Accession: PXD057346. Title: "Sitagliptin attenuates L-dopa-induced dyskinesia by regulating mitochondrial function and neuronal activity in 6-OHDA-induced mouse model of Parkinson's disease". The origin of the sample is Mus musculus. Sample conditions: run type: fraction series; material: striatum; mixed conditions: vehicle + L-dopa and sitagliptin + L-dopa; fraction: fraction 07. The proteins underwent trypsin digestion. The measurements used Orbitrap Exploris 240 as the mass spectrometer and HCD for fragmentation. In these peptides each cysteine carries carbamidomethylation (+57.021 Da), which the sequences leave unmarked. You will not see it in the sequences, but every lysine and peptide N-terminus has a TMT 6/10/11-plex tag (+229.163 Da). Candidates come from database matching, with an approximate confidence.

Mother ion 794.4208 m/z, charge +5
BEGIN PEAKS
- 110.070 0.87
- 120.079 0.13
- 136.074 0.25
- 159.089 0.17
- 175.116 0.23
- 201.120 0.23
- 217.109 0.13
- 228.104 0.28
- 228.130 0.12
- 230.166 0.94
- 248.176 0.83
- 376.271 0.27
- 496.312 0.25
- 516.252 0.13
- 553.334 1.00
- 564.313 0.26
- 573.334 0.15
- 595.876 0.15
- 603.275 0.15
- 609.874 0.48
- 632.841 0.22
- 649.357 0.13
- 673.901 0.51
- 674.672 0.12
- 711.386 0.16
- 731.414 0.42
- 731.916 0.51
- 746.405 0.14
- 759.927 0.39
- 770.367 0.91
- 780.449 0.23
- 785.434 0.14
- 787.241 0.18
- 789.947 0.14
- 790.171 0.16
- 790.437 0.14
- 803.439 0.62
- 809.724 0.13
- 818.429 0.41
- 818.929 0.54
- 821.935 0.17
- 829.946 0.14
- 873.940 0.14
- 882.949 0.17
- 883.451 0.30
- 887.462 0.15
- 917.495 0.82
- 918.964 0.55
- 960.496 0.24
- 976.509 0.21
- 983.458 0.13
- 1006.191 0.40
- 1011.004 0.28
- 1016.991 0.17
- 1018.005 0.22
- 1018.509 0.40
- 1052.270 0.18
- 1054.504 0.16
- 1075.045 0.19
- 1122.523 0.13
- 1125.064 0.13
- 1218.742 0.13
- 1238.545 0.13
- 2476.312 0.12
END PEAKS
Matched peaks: 110.070 = immonium H, 136.074 = immonium Y, 175.116 = y1, 201.120 = internal SL, 228.130 = internal NI, 230.166 = cleaved tag, 496.312 = b4++, 553.334 = b5++, 564.313 = y9++, 609.874 = b6++, 632.841 = y10++, 673.901 = b7++, 731.414 = b8++, 731.916 = b8++ 13C, 746.405 = y12++, 759.927 = b9++, 770.367 = y8, 803.439 = b10++, 818.429 = y14++, 818.929 = y14++ 13C, 873.940 = y15-H2O++, 882.949 = y15++, 883.451 = y15++ 13C, 917.495 = b12++, 1011.004 = y18++, 1125.064 = y20++, 1218.742 = b6
Peptide matches:
* KIYQNIQDGSLDLNAAESGVQHKPSAPQ[Deamidated]GGR selected as M+1 [probable]
Mods: deamidation on Q28
Order taken from the database: K1-Q4, N14-A16, S18-G19, V20-Q21, P24-G30